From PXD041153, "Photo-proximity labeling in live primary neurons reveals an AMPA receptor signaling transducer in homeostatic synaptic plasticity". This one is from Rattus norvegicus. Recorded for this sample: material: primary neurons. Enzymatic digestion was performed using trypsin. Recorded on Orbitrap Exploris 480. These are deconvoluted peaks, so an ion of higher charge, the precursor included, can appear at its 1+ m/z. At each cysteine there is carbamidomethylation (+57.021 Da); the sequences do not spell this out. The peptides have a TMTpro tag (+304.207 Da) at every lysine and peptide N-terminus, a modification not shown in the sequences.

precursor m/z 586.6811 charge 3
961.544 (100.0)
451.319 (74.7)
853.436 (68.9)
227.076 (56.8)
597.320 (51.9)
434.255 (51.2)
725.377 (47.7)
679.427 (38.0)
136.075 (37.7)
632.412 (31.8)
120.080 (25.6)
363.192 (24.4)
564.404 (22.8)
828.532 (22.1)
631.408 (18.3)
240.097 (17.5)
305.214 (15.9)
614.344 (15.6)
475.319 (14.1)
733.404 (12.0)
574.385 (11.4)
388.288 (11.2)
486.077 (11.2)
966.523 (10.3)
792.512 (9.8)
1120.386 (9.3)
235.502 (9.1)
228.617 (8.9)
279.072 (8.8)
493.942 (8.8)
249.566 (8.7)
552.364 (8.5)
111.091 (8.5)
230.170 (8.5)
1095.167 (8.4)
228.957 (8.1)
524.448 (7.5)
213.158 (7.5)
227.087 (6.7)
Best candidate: YEQQIVELK
Conf.: almost certain
Other contenders: none
Mods: only the fixed ones; Elemental formula: C68[13C]14H134N14[15N]4O23; Precursor error: -0.3 ppm; Share of listed intensity explained: 37%; Cleavages seen: 6 of 8; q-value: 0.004; Protein: Centrosomal protein 112 (Cep112, D4ABV2); Protein's organism: Rattus norvegicus
Peaks accounted for: 136.075 -> immonium Y, 305.214 -> intact tag, 451.319 -> y(1)+, 564.404 -> y(2)+, 597.320 -> b(2)+, 725.377 -> b(3)+, 792.512 -> y(4)+, 853.436 -> b(4)+, 966.523 -> b(5)+